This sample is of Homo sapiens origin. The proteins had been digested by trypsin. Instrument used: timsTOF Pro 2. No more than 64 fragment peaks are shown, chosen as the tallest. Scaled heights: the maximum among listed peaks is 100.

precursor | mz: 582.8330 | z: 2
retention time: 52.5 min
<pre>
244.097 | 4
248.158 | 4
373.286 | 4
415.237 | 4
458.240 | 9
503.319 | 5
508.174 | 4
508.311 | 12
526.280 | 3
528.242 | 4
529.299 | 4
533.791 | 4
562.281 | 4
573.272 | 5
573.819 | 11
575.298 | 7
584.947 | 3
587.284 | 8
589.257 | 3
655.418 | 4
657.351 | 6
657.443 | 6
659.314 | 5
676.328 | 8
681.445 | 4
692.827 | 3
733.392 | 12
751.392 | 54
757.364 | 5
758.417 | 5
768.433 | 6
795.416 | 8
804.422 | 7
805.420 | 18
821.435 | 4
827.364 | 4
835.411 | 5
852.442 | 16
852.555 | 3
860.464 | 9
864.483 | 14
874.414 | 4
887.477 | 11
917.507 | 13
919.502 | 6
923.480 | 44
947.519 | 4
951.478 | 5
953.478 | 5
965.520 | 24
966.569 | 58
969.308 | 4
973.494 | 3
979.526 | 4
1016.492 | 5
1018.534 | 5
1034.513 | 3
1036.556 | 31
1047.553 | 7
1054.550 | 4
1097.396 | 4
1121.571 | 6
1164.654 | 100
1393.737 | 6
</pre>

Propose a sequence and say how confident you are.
{"KATIGADFLTK": "confident"}

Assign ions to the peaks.
248.158  y2
508.311  y4
573.819  precursor-H2O^2
657.351  b7
733.392  y7-H2O
751.392  y7
804.422  b8
864.483  y8
917.507  b9
947.519  y9-H2O
965.520  y9
1018.534  b10
1036.556  y10
1164.654  precursor